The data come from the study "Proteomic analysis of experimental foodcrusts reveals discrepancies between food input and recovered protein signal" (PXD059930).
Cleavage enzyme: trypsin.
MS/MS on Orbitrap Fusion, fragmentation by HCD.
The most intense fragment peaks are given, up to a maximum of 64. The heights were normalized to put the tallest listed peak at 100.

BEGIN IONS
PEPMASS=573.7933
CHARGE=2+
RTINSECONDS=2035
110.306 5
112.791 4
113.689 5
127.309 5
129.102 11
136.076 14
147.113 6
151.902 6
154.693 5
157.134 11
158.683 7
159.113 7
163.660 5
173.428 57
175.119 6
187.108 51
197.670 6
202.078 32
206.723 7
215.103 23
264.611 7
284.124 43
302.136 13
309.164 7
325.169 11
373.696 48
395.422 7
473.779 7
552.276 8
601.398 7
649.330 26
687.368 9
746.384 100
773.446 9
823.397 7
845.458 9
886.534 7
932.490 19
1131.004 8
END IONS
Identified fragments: 175.119 y1; 187.108 a2; 215.103 b2; 284.124 b3-H2O; 302.136 b3; 325.169 y5++; 373.696 y6++; 552.276 y4; 649.330 y5; 746.384 y6; 845.458 y7; 932.490 y8
Plausible peptides:
1) DVSVPPETFR	very high, 99%
Elemental formula: C51H79N13O17 | Share of listed intensity explained: 57% | Bond coverage: 6 of 9 | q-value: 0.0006 | From protein: Reticulon (LOC106608589, A0ABM3F2I1)